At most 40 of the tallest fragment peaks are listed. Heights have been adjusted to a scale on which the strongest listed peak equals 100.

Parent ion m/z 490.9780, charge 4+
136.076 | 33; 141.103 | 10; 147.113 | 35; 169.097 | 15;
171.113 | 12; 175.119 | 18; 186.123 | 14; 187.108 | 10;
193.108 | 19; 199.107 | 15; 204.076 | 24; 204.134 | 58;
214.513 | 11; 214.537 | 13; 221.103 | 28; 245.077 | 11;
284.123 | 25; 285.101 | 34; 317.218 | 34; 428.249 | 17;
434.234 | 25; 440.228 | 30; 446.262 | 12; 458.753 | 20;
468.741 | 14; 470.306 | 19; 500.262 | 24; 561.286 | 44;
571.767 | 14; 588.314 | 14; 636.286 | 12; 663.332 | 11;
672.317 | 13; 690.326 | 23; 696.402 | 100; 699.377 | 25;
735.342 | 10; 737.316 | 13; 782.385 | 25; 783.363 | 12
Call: DRLGKEPADC(cam)EEDELGK (confidence 0.99)
Mods: carbamidomethylation on C10 | Molecular formula: C79H129N23O33S | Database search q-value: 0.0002 | From protein: Rod cGMP-specific 3',5'-cyclic phosphodiesterase subunit beta (Pde6b, P23440) | Position in protein: 471-487 | Organism: Mus musculus | Stretches of unproven order: D1-E6, P7-A8, D9-C10
Interpreted peaks: y1 147.113; y2 204.134; y3 317.218; y4 446.262; y5 561.286; y6 690.326; b6 699.377; b8(2+) 434.234; b10(2+) 571.767; b11(2+) 636.286; y2-18 186.123; y2-17 187.108; y4-18 428.249; y6-18 672.317; internal-PAD 284.123

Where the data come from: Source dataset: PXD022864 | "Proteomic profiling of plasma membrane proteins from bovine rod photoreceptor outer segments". Species in the dataset: Bos taurus and Mus musculus. Conditions of this sample: material: retina serial section; section number: 2. Enzyme used for proteolysis: trypsin. Which instrument and fragmentation? Q Exactive HF and HCD.